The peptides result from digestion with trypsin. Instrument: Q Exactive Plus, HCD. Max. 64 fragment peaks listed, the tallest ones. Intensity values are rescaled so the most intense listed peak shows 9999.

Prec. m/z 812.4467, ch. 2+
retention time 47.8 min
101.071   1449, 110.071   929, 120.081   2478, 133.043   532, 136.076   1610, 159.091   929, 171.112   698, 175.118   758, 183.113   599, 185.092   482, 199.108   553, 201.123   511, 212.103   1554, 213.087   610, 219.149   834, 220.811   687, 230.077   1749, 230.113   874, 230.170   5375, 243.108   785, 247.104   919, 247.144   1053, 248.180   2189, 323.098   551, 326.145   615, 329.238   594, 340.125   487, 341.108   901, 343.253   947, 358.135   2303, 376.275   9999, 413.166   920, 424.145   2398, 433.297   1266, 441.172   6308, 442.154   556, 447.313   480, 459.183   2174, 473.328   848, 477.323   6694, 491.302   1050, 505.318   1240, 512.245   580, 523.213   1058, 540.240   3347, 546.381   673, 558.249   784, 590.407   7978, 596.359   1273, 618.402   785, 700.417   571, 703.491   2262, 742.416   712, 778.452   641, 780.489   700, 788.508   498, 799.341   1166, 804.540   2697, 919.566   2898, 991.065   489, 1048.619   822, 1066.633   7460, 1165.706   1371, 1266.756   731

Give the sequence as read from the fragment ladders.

With m/z 812.4467 and charge 2+, the precursor has a neutral mass of 1622.879 Da.

In the y series, reading runs from the C-terminus and begins at water plus a proton (19.018):
y1 376.275: +357.257 = K(+229.16)
y2 477.323: +101.048 = T
y3 590.407: +113.084 = L/I
y4 703.491: +113.084 = L/I
y5 804.540: +101.049 = T
y6 919.566: +115.026 = D
y7 1066.633: +147.067 = F
y8 1165.706: +99.073 = V
y9 1266.756: +101.050 = T
Mass difference, last y ion to MH+: 357.13 = an unread stretch

b ladder, starting at 1.007 for a proton, read from the N-terminus:
b2 230.077: +229.070 = a gap that could be D + N
b3 358.135: +128.058 = Q
b4 459.183: +101.048 = T
b5 558.249: +99.066 = V

So far the sequence reads [gap 229.070]QTVFDTLLTK[TMT6plex], with masses in place of the unread parts. Any L could be I.

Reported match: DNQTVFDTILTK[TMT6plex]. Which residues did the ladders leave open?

The gap of 229.070 is DN, calculated 229.070.
Peptide mass: 1622.872 Da (calculated).

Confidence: confident, 99%
What each peak is: 101.071 = imm(Q); 120.081 = imm(F); 183.113 = int. TV-H2O; 201.123 = int. TV; 212.103 = int. QT-H2O; 219.149 = int. VF-CO; 230.077 = b2+; 230.113 = int. QT; 230.170 = intact tag; 243.108 = int. NQ; 247.144 = int. VF; 340.125 = b3-H2O+; 341.108 = b3-NH3+; 358.135 = b3+; 376.275 = y1+; 441.172 = b4-H2O+; 442.154 = b4-NH3+; 459.183 = b4+; 477.323 = y2+; 540.240 = b5-H2O+; 558.249 = b5+; 590.407 = y3+; 703.491 = y4+; 804.540 = y5+; 919.566 = y6+; 1048.619 = y7-H2O+; 1066.633 = y7+; 1165.706 = y8+; 1266.756 = y9+